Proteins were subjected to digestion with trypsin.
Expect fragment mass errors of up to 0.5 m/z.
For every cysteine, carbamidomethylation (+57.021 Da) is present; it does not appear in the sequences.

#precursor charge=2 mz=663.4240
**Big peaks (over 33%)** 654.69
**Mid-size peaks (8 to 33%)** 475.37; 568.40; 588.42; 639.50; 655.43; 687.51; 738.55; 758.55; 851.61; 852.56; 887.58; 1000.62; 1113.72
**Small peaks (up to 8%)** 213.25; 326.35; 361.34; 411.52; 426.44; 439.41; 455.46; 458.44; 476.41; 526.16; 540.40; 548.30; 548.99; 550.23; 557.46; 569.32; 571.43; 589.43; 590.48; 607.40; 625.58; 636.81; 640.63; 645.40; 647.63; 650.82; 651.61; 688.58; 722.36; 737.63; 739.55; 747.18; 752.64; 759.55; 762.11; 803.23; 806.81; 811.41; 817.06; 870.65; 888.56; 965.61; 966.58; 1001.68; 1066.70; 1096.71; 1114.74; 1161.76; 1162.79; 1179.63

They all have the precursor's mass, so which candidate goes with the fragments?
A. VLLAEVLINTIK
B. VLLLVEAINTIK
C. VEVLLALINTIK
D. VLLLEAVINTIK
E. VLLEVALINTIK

D, which is VLLLEAVINTIK. b and y ion matches: 15 for A, 15 for B, 10 for C, 19 for D and 15 for E.

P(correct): 99%
Matched peaks:
ion	m/z
b2+	213.25
b3+	326.35
y3+	361.34
b4+	439.41
y4+	475.37
y4+ isotope	476.41
a5+	540.40
y10++	557.46
b5+	568.40
b5+ isotope	569.32
y5-NH3+	571.43
y5+	588.42
y5+ isotope	589.43
b6+	639.50
b6+ isotope	640.63
precursor-H2O++	654.69
y6+	687.51
y6+ isotope	688.58
b7+	738.55
b7+ isotope	739.55
y7+	758.55
y7+ isotope	759.55
b8+	851.61
b8+ isotope	852.56
y8-NH3+	870.65
y8+	887.58
y8+ isotope	888.56
b9+	965.61
b9+ isotope	966.58
y9+	1000.62
y9+ isotope	1001.68
b10+	1066.70
y10-NH3+	1096.71
y10+	1113.72
y10+ isotope	1114.74
b11-H2O+	1161.76